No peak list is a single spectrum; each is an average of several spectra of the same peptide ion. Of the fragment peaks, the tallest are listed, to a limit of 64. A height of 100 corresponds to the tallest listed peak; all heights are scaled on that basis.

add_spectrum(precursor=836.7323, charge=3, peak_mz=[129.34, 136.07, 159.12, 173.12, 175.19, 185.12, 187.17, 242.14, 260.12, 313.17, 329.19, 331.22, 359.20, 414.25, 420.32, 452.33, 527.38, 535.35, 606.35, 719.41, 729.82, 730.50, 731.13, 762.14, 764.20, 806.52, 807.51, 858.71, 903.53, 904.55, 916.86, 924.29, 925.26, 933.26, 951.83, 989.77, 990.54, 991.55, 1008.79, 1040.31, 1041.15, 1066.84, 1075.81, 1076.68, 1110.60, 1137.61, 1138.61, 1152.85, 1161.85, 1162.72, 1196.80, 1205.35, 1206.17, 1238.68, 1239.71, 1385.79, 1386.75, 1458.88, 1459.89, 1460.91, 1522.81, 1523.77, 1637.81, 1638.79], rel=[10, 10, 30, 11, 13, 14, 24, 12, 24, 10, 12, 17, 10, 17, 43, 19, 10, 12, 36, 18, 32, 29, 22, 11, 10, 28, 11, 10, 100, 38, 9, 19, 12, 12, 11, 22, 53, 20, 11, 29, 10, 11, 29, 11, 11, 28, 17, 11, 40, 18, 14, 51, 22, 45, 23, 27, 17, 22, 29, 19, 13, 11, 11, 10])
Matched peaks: 175.19 y1 | 420.32 y3 | 535.35 y4 | 606.35 y5 | 719.41 y6 | 806.52 y7 | 903.53 y8 | 452.33 y8(2+) | 990.54 y9 | 1137.61 y10 | 1238.68 y11 | 1385.79 y12 | 1522.81 y13 | 762.14 y13(2+) | 1637.81 y14 | 933.26 y16(2+) | 989.77 y17(2+) | 1040.31 y18(2+) | 1075.81 y19(2+) | 1161.85 y21(2+) | 1205.35 y22(2+) | 187.17 b2 | 359.20 b4 | 1152.85 y21-H2O(2+) | 159.12 a2 | 331.22 a4 | 807.51 y7+i | 904.55 y8+i | 991.55 y9+i | 1138.61 y10+i | 1239.71 y11+i | 1386.75 y12+i | 1523.77 y13+i | 1638.79 y14+i
Suggested sequence: VSGDATLQVDHFTFSPSIADNMR
Estimated probability: 99%
Modified residues: none

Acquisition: Sample: Zea mays. Which fragmentation method? HCD. MS2 resolution: low (0.5 m/z tolerance).